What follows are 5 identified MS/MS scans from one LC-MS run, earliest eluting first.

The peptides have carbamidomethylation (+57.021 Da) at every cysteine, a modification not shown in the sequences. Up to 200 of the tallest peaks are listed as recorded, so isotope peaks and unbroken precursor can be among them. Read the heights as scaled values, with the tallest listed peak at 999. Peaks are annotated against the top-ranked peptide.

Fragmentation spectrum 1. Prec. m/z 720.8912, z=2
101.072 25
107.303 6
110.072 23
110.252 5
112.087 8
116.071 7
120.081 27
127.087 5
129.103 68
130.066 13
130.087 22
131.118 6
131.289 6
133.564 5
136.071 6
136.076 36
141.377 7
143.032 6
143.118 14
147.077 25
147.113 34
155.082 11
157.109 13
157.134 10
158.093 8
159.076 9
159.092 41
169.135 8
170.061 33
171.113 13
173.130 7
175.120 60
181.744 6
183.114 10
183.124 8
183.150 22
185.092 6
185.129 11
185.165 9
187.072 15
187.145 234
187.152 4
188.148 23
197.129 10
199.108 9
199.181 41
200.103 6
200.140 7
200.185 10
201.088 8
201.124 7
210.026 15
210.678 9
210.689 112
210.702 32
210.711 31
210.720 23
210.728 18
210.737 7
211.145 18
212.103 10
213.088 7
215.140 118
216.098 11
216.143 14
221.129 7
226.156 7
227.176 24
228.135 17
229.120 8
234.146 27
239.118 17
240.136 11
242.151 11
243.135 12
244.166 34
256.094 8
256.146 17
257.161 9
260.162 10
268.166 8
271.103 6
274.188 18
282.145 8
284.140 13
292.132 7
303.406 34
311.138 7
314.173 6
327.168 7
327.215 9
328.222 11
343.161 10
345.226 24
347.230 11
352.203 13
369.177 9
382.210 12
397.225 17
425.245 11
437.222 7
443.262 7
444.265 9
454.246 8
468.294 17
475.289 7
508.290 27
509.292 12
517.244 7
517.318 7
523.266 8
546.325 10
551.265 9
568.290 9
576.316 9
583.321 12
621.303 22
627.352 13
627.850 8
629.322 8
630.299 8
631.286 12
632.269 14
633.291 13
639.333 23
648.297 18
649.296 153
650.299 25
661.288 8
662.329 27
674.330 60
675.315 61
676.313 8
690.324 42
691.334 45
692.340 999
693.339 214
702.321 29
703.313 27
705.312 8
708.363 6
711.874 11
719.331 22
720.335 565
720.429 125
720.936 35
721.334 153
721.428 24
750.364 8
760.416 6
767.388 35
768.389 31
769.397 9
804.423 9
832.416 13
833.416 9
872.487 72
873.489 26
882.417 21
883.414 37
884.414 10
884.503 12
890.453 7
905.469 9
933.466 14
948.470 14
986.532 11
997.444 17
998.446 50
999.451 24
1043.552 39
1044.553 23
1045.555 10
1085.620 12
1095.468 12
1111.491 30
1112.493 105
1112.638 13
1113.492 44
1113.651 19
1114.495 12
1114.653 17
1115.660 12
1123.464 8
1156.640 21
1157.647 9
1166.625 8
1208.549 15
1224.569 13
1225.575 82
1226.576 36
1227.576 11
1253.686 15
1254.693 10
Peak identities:
ion	m/z
immonium Q	101.072
y1-18	129.103
y1-17	130.087
y1	147.113
immonium W	159.092
y2	234.146
a2	256.146
b2	284.140
y3	347.230
b3	397.225
b4	454.246
y4	475.289
y5	546.325
b5-17	551.265
b5	568.290
y12^2	627.352
y12^2 13C	627.850
p-17^2	711.874
y8	872.487
y8 13C	873.489
b9-17	948.470
y9	986.532
y10	1043.552
y10 13C	1044.553
y10 13C2	1045.555
y11	1156.640
y11 13C	1157.647
y12	1253.686
y12 13C	1254.693
Best hit: WPLGNPTQAQLSK picked at isotope +1
Estimated probability: 90%
Formula: C65H102N18O19; Bond coverage: 10 of 12; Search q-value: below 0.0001; Protein: von Willebrand factor A domain-containing protein 8 (c12.2, M9PHH0)

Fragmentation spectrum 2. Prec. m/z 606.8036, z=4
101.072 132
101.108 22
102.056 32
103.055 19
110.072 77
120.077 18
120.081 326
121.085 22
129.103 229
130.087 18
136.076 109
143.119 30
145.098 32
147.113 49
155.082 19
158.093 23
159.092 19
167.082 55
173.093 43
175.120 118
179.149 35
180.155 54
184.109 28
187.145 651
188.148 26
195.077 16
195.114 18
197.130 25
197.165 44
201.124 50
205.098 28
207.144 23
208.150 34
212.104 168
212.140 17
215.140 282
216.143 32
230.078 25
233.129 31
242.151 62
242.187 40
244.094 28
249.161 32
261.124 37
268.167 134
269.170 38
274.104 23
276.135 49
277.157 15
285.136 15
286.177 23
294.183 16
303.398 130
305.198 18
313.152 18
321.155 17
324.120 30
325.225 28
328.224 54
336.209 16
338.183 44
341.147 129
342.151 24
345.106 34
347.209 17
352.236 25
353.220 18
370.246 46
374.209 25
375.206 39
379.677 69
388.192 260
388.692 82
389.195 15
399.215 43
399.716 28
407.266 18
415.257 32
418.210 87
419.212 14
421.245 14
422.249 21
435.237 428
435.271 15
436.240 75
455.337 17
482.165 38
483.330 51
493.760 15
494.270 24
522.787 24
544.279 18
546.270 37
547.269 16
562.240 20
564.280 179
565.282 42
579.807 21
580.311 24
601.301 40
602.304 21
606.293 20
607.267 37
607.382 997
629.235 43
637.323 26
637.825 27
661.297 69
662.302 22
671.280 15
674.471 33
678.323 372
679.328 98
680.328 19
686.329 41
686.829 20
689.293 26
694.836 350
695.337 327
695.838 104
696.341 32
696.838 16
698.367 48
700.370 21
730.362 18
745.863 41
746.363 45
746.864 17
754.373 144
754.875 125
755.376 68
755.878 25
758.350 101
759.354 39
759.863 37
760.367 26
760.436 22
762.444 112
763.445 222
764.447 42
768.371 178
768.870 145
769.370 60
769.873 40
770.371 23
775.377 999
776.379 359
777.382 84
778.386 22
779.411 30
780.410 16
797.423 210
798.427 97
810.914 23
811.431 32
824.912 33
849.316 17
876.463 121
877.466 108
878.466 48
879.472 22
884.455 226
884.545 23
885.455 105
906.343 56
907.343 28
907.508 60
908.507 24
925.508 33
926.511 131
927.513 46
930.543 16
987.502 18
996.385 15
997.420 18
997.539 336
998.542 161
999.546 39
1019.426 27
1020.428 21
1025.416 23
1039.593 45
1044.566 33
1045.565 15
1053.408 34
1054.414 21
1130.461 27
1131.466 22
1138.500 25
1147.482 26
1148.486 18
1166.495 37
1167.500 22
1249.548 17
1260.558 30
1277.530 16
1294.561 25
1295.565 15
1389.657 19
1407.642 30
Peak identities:
ion	m/z
immonium Q	101.072
a1	101.108
immonium E	102.056
immonium H	110.072
immonium F	120.081
immonium F 13C	121.085
immonium Y	136.076
y1-17	158.093
y1	175.120
int(PN-28)	184.109
int(PN)	212.104
int(ND)	230.078
int(PY-28)	233.129
int(LQ)	242.151
b2	242.187
int(NE)	244.094
int(PY)	261.124
int(FH)	285.136
y2-17	321.155
y2	338.183
int(PNE)	341.147
int(PNE) 13C	342.151
int(NDD)	345.106
b3-18	352.236
b3-17	353.220
b3	370.246
y6-17^2	379.677
y6^2	388.192
y6^2 13C	388.692
y6^2 13C2	389.195
y3-17	418.210
y3-17 13C	419.212
y3	435.237
y3 13C	436.240
a4	455.337
int(HNDD)	482.165
b4	483.330
b9^2	522.787
y4-18	546.270
y4-18 13C	547.269
int(YFHN)	562.240
y4	564.280
y4 13C	565.282
b10^2	579.807
b10^2 13C	580.311
b11^2	637.323
b11^2 13C	637.825
y5-17	661.297
y5-17 13C	662.302
y5	678.323
y5 13C	679.328
y5 13C2	680.328
b12-17^2	686.329
b12-17^2 13C	686.829
b12^2	694.836
b12^2 13C	695.337
b12^2 13C2	695.838
b12^2 13C3	696.341
y6-17	758.350
y6-17 13C	759.354
b7	760.436
b13^2	768.371
b13^2 13C	768.870
b13^2 13C2	769.370
b13^2 13C3	769.873
y6	775.377
y6 13C	776.379
y6 13C2	777.382
y6 13C3	778.386
b14^2	824.912
b8	907.508
b8 13C	908.507
b9	1044.566
b9 13C	1045.565
Best hit: KLQLGGYFHNDDFIPNEPYR picked at isotope +1
Estimated probability: 99%
Formula: C112H159N29O32; Bond coverage: 16 of 19; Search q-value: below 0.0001

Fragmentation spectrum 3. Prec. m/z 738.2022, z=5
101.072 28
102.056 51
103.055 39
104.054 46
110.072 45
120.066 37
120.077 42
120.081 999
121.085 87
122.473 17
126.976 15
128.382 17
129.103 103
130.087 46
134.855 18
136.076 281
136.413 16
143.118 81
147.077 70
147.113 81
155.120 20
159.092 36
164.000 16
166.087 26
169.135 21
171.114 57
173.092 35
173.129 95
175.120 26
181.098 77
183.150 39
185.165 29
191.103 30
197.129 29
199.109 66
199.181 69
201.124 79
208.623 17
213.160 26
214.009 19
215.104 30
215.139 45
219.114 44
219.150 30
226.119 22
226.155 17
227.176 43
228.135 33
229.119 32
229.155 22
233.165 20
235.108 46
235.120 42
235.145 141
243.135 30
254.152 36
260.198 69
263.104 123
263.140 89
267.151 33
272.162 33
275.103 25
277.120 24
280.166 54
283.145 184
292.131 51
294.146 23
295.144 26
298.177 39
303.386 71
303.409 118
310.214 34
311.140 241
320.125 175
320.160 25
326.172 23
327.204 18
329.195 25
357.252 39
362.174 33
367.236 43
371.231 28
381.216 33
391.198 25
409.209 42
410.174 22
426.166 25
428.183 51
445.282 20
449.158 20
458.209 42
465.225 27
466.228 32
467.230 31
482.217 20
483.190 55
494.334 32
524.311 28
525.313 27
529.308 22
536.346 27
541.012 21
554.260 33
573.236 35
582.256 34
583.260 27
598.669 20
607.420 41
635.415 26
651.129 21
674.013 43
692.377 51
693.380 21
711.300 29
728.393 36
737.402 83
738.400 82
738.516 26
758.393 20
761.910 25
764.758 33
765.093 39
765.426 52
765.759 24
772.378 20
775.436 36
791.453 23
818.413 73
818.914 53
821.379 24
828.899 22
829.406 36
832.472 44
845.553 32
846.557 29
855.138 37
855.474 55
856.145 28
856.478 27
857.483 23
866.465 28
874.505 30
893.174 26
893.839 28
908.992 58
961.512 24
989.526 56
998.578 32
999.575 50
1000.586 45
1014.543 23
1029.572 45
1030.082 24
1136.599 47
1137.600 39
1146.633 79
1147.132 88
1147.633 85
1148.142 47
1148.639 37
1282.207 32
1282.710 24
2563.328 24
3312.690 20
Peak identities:
ion	m/z
immonium E	102.056
immonium H	110.072
immonium F	120.081
immonium F 13C	121.085
y1-18	129.103
y1-17	130.087
immonium Y	136.076
y1	147.113
int(ITG-18)	254.152
y2	260.198
int(ITG)	272.162
int(PTV-18)	280.166
a3	292.131
int(PTV)	298.177
int(PIV)	310.214
b3	320.125
int(TFA)	320.160
int(VEP)	326.172
int(VITG)	371.231
int(GFYV)	467.230
b4	483.190
y4	536.346
a5	554.260
b5	582.256
b5 13C	583.260
y5	635.415
b6	711.300
y20^3	764.758
y20^3 13C	765.093
y20^3 13C2	765.426
y20^3 13C3	765.759
y7	845.553
y7 13C	846.557
y23^3	855.138
y23^3 13C	855.474
y18^2	1029.572
y18^2 13C	1030.082
y20^2	1146.633
y20^2 13C	1147.132
y20^2 13C2	1147.633
y20^2 13C3	1148.142
y23^2	1282.207
y23^2 13C	1282.710
Best hit: DGFYVEPTVITGLPHDASVVHRETFAPIVYILK picked at isotope +3
Estimated probability: 90%
Formula: C173H263N41O48; Bond coverage: 12 of 32; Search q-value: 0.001; Protein: aldehyde dehydrogenase (NAD(+)) (Aldh7A1, Q8SXQ1)

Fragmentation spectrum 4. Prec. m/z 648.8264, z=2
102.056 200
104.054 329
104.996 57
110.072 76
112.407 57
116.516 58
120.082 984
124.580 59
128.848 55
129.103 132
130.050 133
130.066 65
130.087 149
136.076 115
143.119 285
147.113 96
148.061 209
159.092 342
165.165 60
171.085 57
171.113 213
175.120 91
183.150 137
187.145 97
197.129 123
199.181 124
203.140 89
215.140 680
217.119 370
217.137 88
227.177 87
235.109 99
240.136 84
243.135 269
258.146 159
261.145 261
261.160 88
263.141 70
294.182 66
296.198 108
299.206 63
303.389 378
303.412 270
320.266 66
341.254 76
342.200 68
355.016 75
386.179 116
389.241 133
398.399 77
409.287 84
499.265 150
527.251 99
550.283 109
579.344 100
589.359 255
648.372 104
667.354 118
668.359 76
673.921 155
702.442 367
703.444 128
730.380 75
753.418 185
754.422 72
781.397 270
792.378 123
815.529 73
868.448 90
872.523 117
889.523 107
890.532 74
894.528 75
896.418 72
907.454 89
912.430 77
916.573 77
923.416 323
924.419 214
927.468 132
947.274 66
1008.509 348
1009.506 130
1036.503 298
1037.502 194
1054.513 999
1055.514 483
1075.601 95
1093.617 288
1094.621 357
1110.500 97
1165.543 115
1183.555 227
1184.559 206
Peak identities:
ion	m/z
immonium E	102.056
immonium M	104.054
y1-18	130.050
y1	148.061
a2	215.140
b2	243.135
y2	261.145
b7	792.378
y7	868.448
b8	923.416
b8 13C	924.419
a9	1008.509
a9 13C	1009.506
b9	1036.503
b9 13C	1037.502
y9	1054.513
y9 13C	1055.514
y10-18	1165.543
y10	1183.555
y10 13C	1184.559
Best hit: LEGEDLIMIIE and a sodium ion in place of a proton (+21.982 Da), position not fixed by the fragments
Estimated probability: 90%
Protein: Pyruvate carboxylase (Pcb, Q0E9E2)

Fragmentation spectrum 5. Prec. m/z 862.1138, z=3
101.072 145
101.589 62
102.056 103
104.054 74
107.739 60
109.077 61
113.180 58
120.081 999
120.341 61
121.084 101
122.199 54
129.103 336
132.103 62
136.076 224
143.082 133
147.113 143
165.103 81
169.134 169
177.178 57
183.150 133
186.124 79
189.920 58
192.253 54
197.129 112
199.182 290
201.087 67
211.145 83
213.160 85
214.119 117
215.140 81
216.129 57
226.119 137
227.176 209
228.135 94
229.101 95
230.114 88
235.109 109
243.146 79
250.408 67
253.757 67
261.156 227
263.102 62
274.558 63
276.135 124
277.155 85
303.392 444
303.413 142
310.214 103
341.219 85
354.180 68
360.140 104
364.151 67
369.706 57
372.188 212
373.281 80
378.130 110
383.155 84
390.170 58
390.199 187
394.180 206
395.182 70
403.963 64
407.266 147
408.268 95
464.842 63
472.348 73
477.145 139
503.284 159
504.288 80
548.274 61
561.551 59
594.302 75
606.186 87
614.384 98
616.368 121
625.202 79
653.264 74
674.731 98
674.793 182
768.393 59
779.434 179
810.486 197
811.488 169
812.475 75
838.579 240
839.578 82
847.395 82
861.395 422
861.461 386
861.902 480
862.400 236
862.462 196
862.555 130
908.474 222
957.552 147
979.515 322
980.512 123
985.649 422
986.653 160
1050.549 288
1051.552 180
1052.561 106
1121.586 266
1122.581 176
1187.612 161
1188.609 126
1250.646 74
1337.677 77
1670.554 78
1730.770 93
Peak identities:
ion	m/z
immonium Q	101.072
immonium E	102.056
immonium F	120.081
immonium F 13C	121.084
y1-18	129.103
immonium Y	136.076
y1	147.113
a2	199.182
int(AAA)	214.119
b2	227.176
y2-18	243.146
y2	261.156
b3	341.219
int(AEY)	364.151
y3-18	372.188
int(FDD)	378.130
y3	390.199
y4	503.284
y4 13C	504.288
b10^2	594.302
y5	616.368
y6	779.434
b7	810.486
b7 13C	811.488
y7	908.474
b8	957.552
y8	979.515
y8 13C	980.512
y9	1050.549
y9 13C	1051.552
y9 13C2	1052.561
y10	1121.586
y10 13C	1122.581
b10	1187.612
b10 13C	1188.609
Best hit: LLNKQNVFDDFQAAAEYLIENK picked at isotope +1
Estimated probability: 98%
Formula: C117H179N29O37; Bond coverage: 15 of 21; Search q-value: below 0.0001

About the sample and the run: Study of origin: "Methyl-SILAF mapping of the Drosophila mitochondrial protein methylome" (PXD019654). The sample material stems from Drosophila melanogaster. Peptides were produced with trypsin as the protease. Fragmentation | HCD.